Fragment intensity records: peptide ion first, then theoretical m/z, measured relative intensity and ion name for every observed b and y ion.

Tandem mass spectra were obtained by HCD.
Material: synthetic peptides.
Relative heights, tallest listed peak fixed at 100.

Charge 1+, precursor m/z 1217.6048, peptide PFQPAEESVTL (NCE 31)
245.128/29% b2, 373.187/100% b3, 470.240/13% b4, 541.277/19% b5, 670.320/24% b6, 799.362/25% b7,
845.425/38% y8, 886.394/21% b8, 985.463/11% b9, 1086.510/7% b10

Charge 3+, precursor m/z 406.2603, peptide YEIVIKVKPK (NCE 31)
147.113/9% y1, 236.168/2% y4^2, 244.166/82% y2, 293.113/64% b2, 300.216/16% y5^2, 356.758/36% y6^2,
372.261/32% y3, 406.197/22% b3, 406.292/47% y7^2, 462.834/85% y8^2, 471.329/57% y4, 505.266/9% b4,
527.355/100% y9^2, 599.424/82% y5, 712.508/82% y6, 811.576/34% y7

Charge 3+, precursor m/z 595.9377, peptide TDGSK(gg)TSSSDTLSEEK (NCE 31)
147.113/11% y1, 217.082/100% b2, 274.103/10% b3, 276.155/28% y2, 303.161/2% y5^2, 352.664/2% b6^2,
353.685/4% y6^2, 361.135/5% b4, 396.180/3% b7^2, 405.198/10% y3, 411.198/2% y7^2, 454.714/1% y8^2,
483.212/2% b9^2, 492.230/94% y4, 498.230/2% y9^2, 540.726/5% b10^2, 591.249/7% b11^2, 592.270/3% y11^2,
603.273/12% b5, 605.314/58% y5, 691.307/2% b13^2, 704.321/15% b6, 706.362/60% y6, 713.339/22% y12^2,
756.855/14% y13^2, 785.366/41% y14^2, 791.353/8% b7, 821.389/57% y7, 842.879/17% y15^2, 878.385/6% b8,
908.421/53% y8, 965.417/4% b9, 995.453/37% y9, 1080.444/4% b10, 1082.485/35% y10, 1181.492/3% b11,
1183.532/29% y11

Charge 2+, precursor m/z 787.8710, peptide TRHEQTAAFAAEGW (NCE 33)
205.097/36% y1, 258.156/4% b2, 262.119/41% y2, 391.161/4% y3, 395.215/3% b3, 412.704/40% b7^2,
448.223/100% b8^2, 462.198/3% y4, 521.757/49% b9^2, 524.258/8% b4, 533.235/2% y5, 557.275/43% b10^2,
592.794/10% b11^2, 652.316/7% b5, 657.315/3% b12^2, 685.826/2% b13^2, 753.364/3% b6, 824.401/11% b7,
895.438/34% b8, 1042.506/18% b9, 1113.544/19% b10, 1184.581/14% b11, 1313.623/12% b12, 1370.645/8% b13